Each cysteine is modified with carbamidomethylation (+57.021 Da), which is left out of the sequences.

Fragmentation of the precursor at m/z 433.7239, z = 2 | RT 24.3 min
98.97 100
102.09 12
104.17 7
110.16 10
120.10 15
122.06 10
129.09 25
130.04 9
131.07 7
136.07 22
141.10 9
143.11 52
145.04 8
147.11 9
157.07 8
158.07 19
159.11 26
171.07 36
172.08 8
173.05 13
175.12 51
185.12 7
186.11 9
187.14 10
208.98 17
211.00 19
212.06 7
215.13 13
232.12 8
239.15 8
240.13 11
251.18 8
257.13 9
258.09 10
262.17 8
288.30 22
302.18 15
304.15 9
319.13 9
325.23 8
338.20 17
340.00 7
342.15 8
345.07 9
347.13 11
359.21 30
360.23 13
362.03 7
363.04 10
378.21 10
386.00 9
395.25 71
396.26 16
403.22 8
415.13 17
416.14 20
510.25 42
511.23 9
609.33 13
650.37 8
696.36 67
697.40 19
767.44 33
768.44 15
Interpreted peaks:
175.12 y_1
232.12 y_2
395.25 y_3
510.25 y_4
609.33 y_5
696.36 y_6
767.44 y_7
171.07 b_2
258.09 b_3
157.07 y_1-H2O
158.07 y_1-NH3
215.13 y_2-NH3
378.21 y_3-NH3
240.13 b_3-H2O
143.11 a_2
136.07 Imm-Y
396.26 y_3 isotope
511.23 y_4 isotope
697.40 y_6 isotope
768.44 y_7 isotope
Suggested sequence: VASVDYGR
Estimated probability: 0.99
Elemental formula: C37H59N11O13
Calculated monoisotopic mass: 865.4294 Da
Precursor mass error: +4.5 ppm
Share of listed intensity explained: 46%
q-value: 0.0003
From protein: Uncharacterized protein (Tb08.5H5.720, Q57UI2)
Observed mass: 865.433 Da

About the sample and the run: Sample: Trypanosoma brucei. Recorded for this sample: strain: procyclic form 29-13; material: mitochondrial extract; extract: streptavidin pulldown of biotinylated proteins; genotype: RESC8-TurboID, RESC14 RNAi. The peptides come from proteins digested with trypsin. Instrument = Orbitrap Fusion Lumos; fragmentation = HCD. MS2 resolution: low (0.5 m/z tolerance).